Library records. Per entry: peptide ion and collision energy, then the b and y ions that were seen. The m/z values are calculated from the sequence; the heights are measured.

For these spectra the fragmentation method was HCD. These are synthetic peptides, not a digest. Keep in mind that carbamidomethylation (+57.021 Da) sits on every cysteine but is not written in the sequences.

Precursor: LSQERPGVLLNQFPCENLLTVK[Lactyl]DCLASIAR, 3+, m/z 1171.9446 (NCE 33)
175.12 ... 0.83 y1
329.18 ... 1.00 b3
614.33 ... 0.29 b5
934.97 ... 0.30 b16^2
1335.74 ... 0.30 b12
1482.81 ... 0.78 b13

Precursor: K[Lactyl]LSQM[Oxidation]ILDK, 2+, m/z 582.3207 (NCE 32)
147.11 ... 0.24 y1
262.14 ... 0.35 y2
314.21 ... 0.27 b2
318.18 ... 0.01 y5^2
338.67 ... 0.04 b5^2
375.22 ... 0.18 y3
382.20 ... 0.01 y6^2
401.24 ... 0.15 b3
488.31 ... 0.09 y4
529.30 ... 0.04 b4
635.34 ... 0.06 y5
676.33 ... 0.04 b5
763.40 ... 0.07 y6
789.42 ... 0.03 b6
850.43 ... 1.00 y7
963.52 ... 0.14 y8
1017.53 ... 0.02 b8

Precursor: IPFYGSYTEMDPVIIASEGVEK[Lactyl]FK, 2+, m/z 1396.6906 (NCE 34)
211.14 ... 0.54 b2
294.18 ... 0.64 y2
358.21 ... 0.35 b3
494.30 ... 0.69 y3
623.34 ... 0.72 y4
779.43 ... 1.00 y6
995.50 ... 0.85 y8
1066.54 ... 0.96 y9
1304.55 ... 0.74 b11
1488.83 ... 0.98 y13

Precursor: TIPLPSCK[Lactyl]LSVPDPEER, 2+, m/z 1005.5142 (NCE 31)
175.12 ... 0.30 y1
215.14 ... 0.19 b2
304.16 ... 0.12 y2
312.19 ... 0.44 b3
425.28 ... 0.02 b4
433.20 ... 0.24 y3
521.26 ... 0.01 y9^2
530.26 ... 0.88 y4
634.85 ... 0.03 b11^2
645.28 ... 0.03 y5
742.34 ... 1.00 y6
841.41 ... 0.24 y7
849.92 ... 0.03 y14^2
918.46 ... 0.05 b16^2
928.44 ... 0.28 y8
1041.52 ... 0.15 y9
1082.59 ... 0.01 b9
1169.62 ... 0.01 b10
1241.64 ... 0.03 y10
1480.77 ... 0.03 b13
1698.84 ... 0.01 y14

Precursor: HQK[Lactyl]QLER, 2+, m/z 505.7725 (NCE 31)
175.12 ... 0.55 y1
266.12 ... 0.54 b2
273.16 ... 0.01 y4^2
297.65 ... 0.02 b4^2
304.16 ... 0.10 y2
354.20 ... 0.01 b5^2
373.21 ... 0.01 y5^2
417.25 ... 0.12 y3
418.72 ... 0.01 b6^2
437.24 ... 0.08 y6^2
466.24 ... 0.09 b3
545.30 ... 0.26 y4
594.30 ... 0.09 b4
707.38 ... 0.11 b5
745.42 ... 0.98 y5
836.43 ... 0.08 b6
873.48 ... 1.00 y6

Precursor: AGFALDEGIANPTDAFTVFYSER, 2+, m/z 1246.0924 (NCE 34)
175.12 ... 0.22 y1
276.13 ... 0.40 b3
304.16 ... 0.03 y2
347.17 ... 0.20 b4
391.19 ... 0.13 y3
460.26 ... 0.07 b5
554.26 ... 0.20 y4
575.28 ... 0.07 b6
701.33 ... 0.35 y5
761.35 ... 0.11 b8
800.39 ... 0.13 y6
874.43 ... 0.04 b9
901.44 ... 0.18 y7
945.47 ... 0.03 b10
1048.51 ... 0.13 y8
1119.55 ... 0.60 y9
1234.57 ... 0.13 y10
1335.62 ... 0.08 y11
1432.67 ... 1.00 y12
1546.72 ... 0.36 y13
1617.75 ... 0.45 y14
1730.84 ... 0.06 y15
1787.86 ... 0.14 y16
1916.90 ... 0.04 y17

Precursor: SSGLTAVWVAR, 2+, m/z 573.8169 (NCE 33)
175.07 ... 0.08 b2
175.12 ... 0.09 y1
232.09 ... 0.22 b3
246.16 ... 0.06 y2
315.69 ... 0.01 y5^2
345.18 ... 0.04 b4
345.22 ... 0.08 y3
401.73 ... 0.01 y7^2
446.22 ... 0.03 b5
517.26 ... 0.02 b6
531.30 ... 0.39 y4
630.37 ... 0.36 y5
701.41 ... 0.47 y6
802.46 ... 1.00 y7
915.54 ... 0.08 y8
972.56 ... 0.27 y9
1059.59 ... 0.01 y10

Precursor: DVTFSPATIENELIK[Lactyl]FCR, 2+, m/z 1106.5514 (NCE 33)
175.12 ... 0.33 y1
215.10 ... 0.84 b2
316.15 ... 1.00 b3
463.22 ... 0.16 b4
550.25 ... 0.34 b5
819.39 ... 0.05 b8